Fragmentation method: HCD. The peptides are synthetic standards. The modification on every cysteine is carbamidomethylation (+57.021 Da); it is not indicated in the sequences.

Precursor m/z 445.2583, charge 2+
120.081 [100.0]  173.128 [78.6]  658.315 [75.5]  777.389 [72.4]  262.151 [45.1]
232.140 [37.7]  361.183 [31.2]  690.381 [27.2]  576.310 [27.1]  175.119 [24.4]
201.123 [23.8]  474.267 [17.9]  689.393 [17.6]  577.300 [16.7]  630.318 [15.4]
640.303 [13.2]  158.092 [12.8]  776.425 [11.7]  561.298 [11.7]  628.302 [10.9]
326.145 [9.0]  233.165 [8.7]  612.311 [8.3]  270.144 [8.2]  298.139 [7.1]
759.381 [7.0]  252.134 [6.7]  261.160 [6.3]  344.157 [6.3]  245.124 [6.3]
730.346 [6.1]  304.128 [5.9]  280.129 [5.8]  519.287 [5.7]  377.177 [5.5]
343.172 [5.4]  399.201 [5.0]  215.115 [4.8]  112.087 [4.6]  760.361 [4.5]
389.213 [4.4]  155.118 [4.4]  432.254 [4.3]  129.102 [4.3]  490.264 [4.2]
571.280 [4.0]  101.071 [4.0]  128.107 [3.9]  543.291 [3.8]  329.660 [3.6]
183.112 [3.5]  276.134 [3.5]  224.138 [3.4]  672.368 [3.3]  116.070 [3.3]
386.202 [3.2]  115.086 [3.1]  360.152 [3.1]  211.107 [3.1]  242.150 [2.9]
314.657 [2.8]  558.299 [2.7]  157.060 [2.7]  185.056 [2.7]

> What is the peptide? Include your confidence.
LSLGSGISR
Probability correct: 0.99

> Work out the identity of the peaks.
112.087,imm(R-NH3)
158.092,y1-NH3+
173.128,a2+
175.119,y1+
183.112,b2-H2O+
201.123,b2+
245.124,y2-NH3+
262.151,y2+
432.254,y4+
519.287,y5+
558.299,y6-H2O+
576.310,y6+
672.368,y7-NH3+
689.393,y7+
776.425,y8+

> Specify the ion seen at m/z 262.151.
m/z 262.151 is y2+: the last 2 residues (SR), charge 1+.